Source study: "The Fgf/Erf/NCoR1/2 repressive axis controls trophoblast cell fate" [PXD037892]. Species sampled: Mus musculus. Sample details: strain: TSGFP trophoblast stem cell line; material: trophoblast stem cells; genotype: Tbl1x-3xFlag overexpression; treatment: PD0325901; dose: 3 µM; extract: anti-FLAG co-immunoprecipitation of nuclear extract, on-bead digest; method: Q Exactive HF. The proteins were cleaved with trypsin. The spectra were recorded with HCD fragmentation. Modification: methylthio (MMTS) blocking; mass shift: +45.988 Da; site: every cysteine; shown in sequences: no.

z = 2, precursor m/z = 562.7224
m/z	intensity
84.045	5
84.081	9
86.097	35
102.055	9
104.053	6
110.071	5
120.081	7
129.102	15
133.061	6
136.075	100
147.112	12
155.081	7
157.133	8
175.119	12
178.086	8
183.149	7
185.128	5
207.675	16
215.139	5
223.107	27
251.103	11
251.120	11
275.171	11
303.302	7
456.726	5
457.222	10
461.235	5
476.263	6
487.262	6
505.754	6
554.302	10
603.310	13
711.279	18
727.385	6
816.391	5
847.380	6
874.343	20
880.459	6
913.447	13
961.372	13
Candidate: YSYCTGEAGK
Confidence in the match: very strong
Elemental formula: C47H69N11O17S2; Theoretical neutral mass: 1123.4314 Da; Precursor error: -1.1 ppm; Protein match: Pre-mRNA-splicing factor SLU7 (Slu7, Q8BHJ9); Location: 452-461; Species: Mus musculus; Order not fixed by the main ion series: C4-T5, G6-E7, A8-G9
Labelled peaks: 147.11: y1, 275.17: y3, 461.24: y5, 711.28: y7, 874.34: y8, 961.37: y9, 251.10: b2, 129.10: y1-H2O, 223.11: a2, 84.05: imm E-H2O, 84.08: imm K-NH3, 102.06: imm E, 136.08: imm Y